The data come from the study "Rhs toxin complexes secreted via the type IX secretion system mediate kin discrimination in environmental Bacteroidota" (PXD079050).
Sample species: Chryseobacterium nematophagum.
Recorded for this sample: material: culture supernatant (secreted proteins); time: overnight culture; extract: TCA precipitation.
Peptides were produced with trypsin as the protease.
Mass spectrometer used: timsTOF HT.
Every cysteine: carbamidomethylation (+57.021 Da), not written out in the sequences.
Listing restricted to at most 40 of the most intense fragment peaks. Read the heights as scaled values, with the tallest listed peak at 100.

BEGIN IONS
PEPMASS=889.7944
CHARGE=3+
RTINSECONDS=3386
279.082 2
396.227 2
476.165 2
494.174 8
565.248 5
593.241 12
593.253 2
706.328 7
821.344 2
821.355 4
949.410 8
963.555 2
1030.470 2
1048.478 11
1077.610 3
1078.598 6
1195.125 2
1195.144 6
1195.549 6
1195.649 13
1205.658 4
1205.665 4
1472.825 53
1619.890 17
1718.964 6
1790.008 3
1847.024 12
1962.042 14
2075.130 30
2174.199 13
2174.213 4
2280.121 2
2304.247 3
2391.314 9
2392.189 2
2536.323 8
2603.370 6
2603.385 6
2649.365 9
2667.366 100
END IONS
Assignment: M[Oxidation]MSQVLDGAVFPGIQGGPLEHVIAGK, 0.50; alternatively MM[Oxidation]SQVLDGAVFPGIQGGPLEHVIAGK, 0.50
The site of the modification is ambiguous.
Species: Chryseobacterium nematophagum
Neutral mass: 2666.361 Da
Peak assignments (best match): 279.082 is b(2) | 396.227 is internal PGIQ | 476.165 is b(4)-H2O | 494.174 is b(4) | 565.248 is a(5) | 593.241 is b(5) | 706.328 is b(6) | 821.355 is b(7) | 949.410 is b(9) | 963.555 is y(9) | 1030.470 is b(10)-H2O | 1048.478 is b(10) | 1077.610 is y(11) | 1078.598 is y(22)-H2O^2 | 1195.144 is y(24)^2 | 1195.549 is b(11) | 1195.649 is y(24)^2 iso1 | 1205.665 is y(12) | 1472.825 is y(15) | 1619.890 is y(16) | 1718.964 is y(17) | 1790.008 is y(18) | 1847.024 is y(19) | 1962.042 is y(20) | 2075.130 is y(21) | 2174.199 is y(22) | 2280.121 is b(22) | 2667.366 is precursor